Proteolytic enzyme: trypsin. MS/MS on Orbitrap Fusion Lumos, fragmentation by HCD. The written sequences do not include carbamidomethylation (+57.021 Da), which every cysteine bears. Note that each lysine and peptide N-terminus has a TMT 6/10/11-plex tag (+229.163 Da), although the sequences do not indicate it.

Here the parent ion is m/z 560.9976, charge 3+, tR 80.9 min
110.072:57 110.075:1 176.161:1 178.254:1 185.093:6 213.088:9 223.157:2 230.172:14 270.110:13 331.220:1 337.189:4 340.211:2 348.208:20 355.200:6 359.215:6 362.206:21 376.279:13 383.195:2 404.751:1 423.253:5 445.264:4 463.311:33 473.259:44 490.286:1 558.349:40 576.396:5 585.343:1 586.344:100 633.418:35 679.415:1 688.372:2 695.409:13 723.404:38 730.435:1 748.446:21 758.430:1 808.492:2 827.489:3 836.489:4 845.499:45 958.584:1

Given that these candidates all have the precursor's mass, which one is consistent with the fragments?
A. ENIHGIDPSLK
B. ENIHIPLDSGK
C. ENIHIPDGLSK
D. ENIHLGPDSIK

C (ENIHIPDGLSK).

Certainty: 99%
Marked peaks:
586.344,b3+
110.072,imm. H
845.499,y6+
473.259,b2+
558.349,a3+
723.404,b4+
633.418,y4+
463.311,y2+
748.446,y5+
362.206,b4++
348.208,int(HIP)
230.172,intact tag
270.110,int(PDG)
695.409,a4+
376.279,y1+
213.088,int(PD)
359.215,b1+
185.093,int(PD-CO)
423.253,y6++
576.396,y3+
836.489,b5+
445.264,a2+
827.489,y6-H2O+
223.157,y2-H2O++
383.195,int(IPDG)
808.492,a5+
730.435,y5-H2O+
331.220,a1+
958.584,y7+